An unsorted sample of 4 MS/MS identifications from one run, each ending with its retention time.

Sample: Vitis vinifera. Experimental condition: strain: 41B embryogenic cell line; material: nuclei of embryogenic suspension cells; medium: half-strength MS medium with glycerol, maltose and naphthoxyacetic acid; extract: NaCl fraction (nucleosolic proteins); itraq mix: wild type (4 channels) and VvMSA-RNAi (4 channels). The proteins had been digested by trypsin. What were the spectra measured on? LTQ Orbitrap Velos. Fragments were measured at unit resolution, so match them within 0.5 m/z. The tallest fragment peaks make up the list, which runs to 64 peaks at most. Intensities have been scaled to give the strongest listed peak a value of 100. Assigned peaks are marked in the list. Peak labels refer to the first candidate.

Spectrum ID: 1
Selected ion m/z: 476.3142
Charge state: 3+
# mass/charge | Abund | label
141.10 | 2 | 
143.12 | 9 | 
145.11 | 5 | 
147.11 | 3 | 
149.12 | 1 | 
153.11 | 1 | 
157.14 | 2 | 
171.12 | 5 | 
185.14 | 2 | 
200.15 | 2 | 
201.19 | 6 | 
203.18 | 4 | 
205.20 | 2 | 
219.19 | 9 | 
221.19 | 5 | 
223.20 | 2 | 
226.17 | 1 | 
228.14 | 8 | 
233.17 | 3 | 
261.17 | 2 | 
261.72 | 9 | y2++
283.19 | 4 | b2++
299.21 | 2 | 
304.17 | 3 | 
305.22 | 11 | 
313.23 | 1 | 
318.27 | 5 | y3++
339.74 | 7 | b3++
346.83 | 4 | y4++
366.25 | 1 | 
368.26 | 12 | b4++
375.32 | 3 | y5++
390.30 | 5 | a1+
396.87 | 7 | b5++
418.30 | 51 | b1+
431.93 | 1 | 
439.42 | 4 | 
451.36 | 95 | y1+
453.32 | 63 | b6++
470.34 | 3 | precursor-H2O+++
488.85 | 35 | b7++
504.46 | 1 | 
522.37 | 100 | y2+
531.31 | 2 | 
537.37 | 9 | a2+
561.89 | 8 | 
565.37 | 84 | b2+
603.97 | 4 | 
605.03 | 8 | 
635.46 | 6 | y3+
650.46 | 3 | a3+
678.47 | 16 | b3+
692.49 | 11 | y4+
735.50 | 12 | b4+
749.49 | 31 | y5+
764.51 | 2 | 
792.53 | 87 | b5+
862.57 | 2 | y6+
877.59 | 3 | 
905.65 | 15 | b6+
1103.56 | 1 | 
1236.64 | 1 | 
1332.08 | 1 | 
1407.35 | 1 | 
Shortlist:
  [iTRAQ8plex]-IFIGGLAK[iTRAQ8plex]	90%
Recorded at 61.7 min

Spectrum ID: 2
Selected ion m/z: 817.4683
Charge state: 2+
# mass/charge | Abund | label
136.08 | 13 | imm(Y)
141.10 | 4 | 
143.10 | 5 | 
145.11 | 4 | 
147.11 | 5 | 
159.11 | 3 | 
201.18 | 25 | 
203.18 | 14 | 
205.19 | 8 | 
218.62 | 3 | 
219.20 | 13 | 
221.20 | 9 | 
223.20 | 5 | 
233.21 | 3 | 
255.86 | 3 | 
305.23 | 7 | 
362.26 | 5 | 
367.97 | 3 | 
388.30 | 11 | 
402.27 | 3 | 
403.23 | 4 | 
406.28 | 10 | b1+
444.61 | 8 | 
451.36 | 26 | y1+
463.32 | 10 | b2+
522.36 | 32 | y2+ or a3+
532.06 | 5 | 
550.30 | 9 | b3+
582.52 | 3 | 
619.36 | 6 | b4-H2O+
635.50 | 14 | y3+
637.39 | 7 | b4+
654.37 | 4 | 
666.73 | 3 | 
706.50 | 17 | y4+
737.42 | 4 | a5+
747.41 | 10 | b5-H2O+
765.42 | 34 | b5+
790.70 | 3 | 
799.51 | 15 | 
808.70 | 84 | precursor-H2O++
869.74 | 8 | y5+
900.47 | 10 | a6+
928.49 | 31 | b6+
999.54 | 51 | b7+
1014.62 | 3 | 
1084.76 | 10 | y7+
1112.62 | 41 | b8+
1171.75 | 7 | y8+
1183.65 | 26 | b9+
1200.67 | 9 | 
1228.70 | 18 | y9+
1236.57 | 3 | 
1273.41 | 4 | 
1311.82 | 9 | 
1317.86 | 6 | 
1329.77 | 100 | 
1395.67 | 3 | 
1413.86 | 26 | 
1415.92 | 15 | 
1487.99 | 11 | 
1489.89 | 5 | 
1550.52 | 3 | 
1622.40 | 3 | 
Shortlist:
  [iTRAQ8plex]-TGSSQYAIAK[iTRAQ8plex]	99%
Recorded at 40.9 min

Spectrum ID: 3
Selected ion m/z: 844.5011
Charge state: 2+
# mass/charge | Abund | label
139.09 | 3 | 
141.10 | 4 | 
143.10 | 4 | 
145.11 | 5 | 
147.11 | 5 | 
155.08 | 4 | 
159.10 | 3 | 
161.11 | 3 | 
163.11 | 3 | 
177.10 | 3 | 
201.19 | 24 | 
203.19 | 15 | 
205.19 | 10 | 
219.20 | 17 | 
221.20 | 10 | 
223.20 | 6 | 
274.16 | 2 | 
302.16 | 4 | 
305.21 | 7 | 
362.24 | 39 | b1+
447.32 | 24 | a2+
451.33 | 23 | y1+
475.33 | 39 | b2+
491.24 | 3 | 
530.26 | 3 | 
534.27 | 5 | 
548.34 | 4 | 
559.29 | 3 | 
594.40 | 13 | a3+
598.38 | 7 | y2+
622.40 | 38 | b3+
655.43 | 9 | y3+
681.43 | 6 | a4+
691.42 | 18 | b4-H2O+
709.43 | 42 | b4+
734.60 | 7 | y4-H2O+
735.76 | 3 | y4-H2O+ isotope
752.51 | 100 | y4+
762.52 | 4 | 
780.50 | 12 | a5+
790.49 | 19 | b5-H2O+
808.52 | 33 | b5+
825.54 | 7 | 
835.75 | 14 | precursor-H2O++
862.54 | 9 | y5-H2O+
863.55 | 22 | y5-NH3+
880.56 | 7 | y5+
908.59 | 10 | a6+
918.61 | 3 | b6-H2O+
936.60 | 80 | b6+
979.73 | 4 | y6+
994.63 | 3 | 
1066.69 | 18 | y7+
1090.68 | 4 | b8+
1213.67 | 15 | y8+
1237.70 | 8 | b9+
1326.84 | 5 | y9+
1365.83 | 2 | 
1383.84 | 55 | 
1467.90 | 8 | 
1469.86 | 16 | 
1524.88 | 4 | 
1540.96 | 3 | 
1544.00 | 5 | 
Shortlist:
  [iTRAQ8plex]-GLFSVQPGFK[iTRAQ8plex]	99%
Recorded at 61.1 min

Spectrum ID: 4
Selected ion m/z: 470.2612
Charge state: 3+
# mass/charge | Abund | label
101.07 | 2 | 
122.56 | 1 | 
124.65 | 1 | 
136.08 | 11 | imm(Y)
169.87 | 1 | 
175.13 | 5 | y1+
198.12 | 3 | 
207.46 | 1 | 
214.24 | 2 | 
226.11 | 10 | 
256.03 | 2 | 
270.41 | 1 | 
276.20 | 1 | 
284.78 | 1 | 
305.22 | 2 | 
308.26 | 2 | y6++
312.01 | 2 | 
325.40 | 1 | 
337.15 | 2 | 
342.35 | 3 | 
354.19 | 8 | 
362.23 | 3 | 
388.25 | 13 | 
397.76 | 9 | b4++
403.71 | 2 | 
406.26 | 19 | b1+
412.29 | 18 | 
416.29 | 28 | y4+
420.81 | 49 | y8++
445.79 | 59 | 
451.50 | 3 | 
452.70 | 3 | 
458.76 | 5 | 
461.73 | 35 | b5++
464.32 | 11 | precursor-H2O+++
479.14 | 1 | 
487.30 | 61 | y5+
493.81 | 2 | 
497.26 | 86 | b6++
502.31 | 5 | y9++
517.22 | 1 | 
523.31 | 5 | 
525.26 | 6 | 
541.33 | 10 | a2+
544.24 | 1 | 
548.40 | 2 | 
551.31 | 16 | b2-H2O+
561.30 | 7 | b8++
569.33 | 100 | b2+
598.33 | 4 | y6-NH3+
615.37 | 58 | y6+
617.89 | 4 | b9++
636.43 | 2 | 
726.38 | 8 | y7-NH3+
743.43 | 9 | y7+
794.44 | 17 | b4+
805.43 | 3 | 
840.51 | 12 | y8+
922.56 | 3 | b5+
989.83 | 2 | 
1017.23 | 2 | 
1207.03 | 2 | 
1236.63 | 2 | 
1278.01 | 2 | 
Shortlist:
  [iTRAQ8plex]-TYPQQAGAIR	90%
Recorded at 37.0 min